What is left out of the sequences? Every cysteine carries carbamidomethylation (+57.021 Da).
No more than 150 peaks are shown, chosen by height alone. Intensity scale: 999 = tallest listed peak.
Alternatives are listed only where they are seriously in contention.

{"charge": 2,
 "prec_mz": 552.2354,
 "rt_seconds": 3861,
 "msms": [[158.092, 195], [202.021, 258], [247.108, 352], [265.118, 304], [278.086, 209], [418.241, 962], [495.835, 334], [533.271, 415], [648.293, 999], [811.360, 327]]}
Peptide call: EYYDDVSGR (prob. 99%)
Formula: C47H66N12O19
Monoisotopic mass: 1102.4567 Da
Intensity explained: 74%
Cleavages seen: 4 of 8
Observed mass: 1102.456 Da
Order not shown by the fragments: E1-Y2, V6-R9
Ions assigned:
ion	m/z
y4	418.241
y5	533.271
y6	648.293
y7	811.360
y1-NH3	158.092
a2	265.118

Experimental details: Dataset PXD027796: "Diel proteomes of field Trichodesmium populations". Conditions of this sample: organism: Trichodesmium; material: colonies of mixed morphology; setting: open ocean surface, subtropical Atlantic; extract: SDS protein extract, tryptic digest. Protease used: trypsin. Data were collected on Q Exactive HF.